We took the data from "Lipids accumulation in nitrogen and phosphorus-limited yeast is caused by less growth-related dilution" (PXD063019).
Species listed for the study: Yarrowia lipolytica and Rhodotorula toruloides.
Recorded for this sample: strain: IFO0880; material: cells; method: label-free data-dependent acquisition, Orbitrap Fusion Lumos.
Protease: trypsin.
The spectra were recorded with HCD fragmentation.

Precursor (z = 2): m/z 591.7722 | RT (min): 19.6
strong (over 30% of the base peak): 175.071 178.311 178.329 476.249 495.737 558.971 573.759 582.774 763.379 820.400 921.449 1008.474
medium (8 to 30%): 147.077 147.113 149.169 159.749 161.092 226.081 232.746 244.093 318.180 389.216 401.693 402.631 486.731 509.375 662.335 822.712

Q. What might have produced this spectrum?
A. SSSTGTWSANGK
P(correct): 0.99
Not ruled out: none

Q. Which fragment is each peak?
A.
- 820.40: y8
- 921.45: y9
- 1008.47: y10
- 476.25: y5
- 175.07: b2
- 763.38: y7
- 582.77: prec-H2O++
- 495.74: y10-H2O++
- 318.18: y3
- 662.34: y6
- 244.09: b3-H2O
- 147.08: a2
- 389.22: y4
- 401.69: y8-H2O++
- 147.11: y1

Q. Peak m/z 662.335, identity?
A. You are looking at y6 at m/z 662.335, which corresponds to the last 6 residues (WSANGK), charge 1+.

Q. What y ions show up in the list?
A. y1, y3, y4, y5, y6, y7, y8, y9 and y10.